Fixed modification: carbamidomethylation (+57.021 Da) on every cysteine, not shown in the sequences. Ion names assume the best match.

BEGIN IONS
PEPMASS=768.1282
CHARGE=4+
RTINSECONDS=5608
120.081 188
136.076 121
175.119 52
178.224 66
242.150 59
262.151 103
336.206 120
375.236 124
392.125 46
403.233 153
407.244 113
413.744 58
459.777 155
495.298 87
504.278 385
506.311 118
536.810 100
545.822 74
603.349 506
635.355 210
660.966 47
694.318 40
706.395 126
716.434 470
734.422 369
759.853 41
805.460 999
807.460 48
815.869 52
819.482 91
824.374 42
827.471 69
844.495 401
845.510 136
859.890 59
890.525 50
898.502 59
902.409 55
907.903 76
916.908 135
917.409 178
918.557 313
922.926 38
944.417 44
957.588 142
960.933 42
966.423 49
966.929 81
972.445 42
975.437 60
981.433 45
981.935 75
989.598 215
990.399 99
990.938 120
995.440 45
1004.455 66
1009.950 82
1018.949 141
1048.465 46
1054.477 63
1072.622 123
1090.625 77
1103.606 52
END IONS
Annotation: 120.08 imm. F, 136.08 imm. Y, 175.12 y1, 242.15 int LQ, 262.15 y2, 336.21 b3, 375.24 y3, 403.23 b8 2+, 407.24 b4, 413.74 y7-H2O 2+, 459.78 b9 2+, 495.30 b10 2+, 504.28 y4, 506.31 b5, 536.81 b11-H2O 2+, 545.82 b11 2+, 603.35 y5, 635.36 b6, 716.43 y6, 734.42 b7, 805.46 b8, 815.87 y14-NH3 2+, 824.37 y14 2+, 827.47 y7-NH3, 844.50 y7, 859.89 y15 2+, 907.90 y16-H2O 2+, 916.91 y16 2+, 917.41 y16 2+ M+1, 918.56 b9, 922.93 b18-H2O 2+, 957.59 y8, 966.42 b19-H2O 2+, 966.93 b19-NH3 2+, 975.44 b19 2+, 981.43 y17-H2O 2+, 981.94 y17-NH3 2+, 989.60 b10, 1048.47 b20-NH3 2+, 1072.62 b11-H2O, 1090.63 b11, 1103.61 y9-NH3
Interpretation: VVHAVEVALATFNAESNGSYLQLVEISR and an iron(III) ion in place of three protons (+52.911 Da), position not fixed by the fragments
Match confidence: highly likely
From protein: Alpha-2-HS-glycoprotein (AHSG, P12763); Protein's organism: Bos taurus; Measured neutral mass: 3068.484 Da

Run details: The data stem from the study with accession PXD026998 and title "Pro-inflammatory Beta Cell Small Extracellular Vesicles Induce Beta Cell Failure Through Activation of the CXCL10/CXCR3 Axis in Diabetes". The sample was obtained from Mus musculus. Conditions of this sample: strain: MIN6; material: small extracellular vesicles from beta cells. Digestion enzyme: trypsin. The instrument was Orbitrap Fusion Lumos, and the fragmentation method was HCD.